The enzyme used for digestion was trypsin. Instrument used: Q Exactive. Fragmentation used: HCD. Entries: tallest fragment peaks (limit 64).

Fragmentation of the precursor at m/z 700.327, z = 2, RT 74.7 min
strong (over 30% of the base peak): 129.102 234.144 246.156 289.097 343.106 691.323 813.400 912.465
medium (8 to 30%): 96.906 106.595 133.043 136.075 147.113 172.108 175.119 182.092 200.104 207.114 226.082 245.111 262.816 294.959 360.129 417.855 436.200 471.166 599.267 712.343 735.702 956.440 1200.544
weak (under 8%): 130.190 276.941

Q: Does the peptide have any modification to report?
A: Yes (carbamidomethylation on C3).

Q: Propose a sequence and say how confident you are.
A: QAC[Carbamidomethyl]QVTLYSDSK, firm

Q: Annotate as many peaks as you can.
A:
129.10,y1-H2O
133.04,immonium C(cam)
136.08,immonium Y
147.11,y1
172.11,a2
182.09,b2-H2O
200.10,b2
234.14,y2
289.10,int. C[Carbamidomethyl]Q
343.11,b3-NH3
360.13,b3
436.20,y4
471.17,b4-NH3
599.27,y5
691.32,prec-H2O++
712.34,y6
813.40,y7
912.47,y8
1200.54,y10

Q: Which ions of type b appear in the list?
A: b2 and b3.

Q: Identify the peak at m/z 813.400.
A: The ion at m/z 813.400 is y7, corresponding to the last 7 residues (TLYSDSK), charge 1+.